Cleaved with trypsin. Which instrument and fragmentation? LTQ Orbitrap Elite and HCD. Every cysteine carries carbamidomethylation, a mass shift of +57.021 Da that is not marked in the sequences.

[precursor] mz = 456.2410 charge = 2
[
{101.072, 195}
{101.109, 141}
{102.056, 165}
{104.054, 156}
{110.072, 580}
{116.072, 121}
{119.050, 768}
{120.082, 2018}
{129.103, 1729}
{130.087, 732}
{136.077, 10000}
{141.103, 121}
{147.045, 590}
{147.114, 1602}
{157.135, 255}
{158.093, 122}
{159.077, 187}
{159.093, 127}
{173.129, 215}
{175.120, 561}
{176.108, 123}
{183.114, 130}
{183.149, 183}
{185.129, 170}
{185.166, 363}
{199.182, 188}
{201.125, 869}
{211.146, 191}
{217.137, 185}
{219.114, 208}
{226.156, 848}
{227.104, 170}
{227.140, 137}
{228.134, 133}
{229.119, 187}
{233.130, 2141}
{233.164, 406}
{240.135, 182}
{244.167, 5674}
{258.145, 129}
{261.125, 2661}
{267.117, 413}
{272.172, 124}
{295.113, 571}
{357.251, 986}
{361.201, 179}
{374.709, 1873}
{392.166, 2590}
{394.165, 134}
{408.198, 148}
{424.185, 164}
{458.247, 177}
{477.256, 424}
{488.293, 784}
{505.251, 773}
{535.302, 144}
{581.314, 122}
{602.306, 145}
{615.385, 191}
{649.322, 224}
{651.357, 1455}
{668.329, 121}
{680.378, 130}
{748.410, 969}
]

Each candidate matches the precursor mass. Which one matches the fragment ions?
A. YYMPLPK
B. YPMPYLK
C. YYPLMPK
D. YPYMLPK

The answer is YPYMLPK, option D.

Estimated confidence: very strong, 99%
Matched peaks: {"101.109": "imm K", "104.054": "imm M", "129.103": "y1-18", "130.087": "y1-17", "136.077": "imm Y", "147.114": "y1", "183.149": "int(LP-28)", "211.146": "int(LP)", "226.156": "y2-18", "227.140": "y2-17", "233.130": "a2", "244.167": "y2", "261.125": "b2", "267.117": "int(YM-28)", "295.113": "int(YM)", "357.251": "y3", "374.709": "y6^2", "392.166": "int(PYM)", "408.198": "int(YML)", "424.185": "b3", "488.293": "y4", "505.251": "int(PYML)", "602.306": "int(PYMLP)", "651.357": "y5", "748.410": "y6"}